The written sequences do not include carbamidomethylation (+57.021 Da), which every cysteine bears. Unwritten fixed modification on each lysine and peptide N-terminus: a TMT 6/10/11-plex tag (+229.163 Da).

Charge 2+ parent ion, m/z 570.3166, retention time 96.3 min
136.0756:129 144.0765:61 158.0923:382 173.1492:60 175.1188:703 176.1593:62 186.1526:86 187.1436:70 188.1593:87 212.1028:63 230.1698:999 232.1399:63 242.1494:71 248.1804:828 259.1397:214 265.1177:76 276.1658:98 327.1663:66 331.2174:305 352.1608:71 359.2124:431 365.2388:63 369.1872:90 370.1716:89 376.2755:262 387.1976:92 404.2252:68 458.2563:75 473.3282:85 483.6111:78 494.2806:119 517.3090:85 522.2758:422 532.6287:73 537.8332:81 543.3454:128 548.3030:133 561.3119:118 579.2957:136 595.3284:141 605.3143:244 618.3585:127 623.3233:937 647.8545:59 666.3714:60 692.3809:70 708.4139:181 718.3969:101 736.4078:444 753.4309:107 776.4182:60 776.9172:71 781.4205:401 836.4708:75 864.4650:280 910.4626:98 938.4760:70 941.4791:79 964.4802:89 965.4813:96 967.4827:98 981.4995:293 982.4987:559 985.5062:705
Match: EYTLQTR
Estimated confidence: very high
Error: +0.1 ppm | Matched intensity: 58% | Backbone bonds with an ion: 6 of 6 | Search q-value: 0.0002 | Taxon: Homo sapiens | Measured neutral mass: 1138.619 Da
Fragment ions: 175.12 y1+ | 276.17 y2+ | 404.23 y3+ | 517.31 y4+ | 618.36 y5+ | 781.42 y6+ | 359.21 b1+ | 522.28 b2+ | 623.32 b3+ | 736.41 b4+ | 864.47 b5+ | 158.09 y1-NH3+ | 259.14 y2-NH3+ | 387.20 y3-NH3+ | 605.31 b3-H2O+ | 718.40 b4-H2O+ | 331.22 a1+ | 494.28 a2+ | 595.33 a3+ | 708.41 a4+ | 836.47 a5+ | 561.31 prec-H2O++ | 242.15 internal-LQ | 265.12 internal-YT | 136.08 immonium Y | 230.17 intact tag

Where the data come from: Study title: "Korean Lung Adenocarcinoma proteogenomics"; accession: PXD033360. Origin (species): Homo sapiens. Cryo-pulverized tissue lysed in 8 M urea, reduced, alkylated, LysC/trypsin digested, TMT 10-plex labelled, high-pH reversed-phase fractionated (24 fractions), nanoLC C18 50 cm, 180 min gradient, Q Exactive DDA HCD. Proteolytic enzyme: trypsin. Setup: Q Exactive, HCD.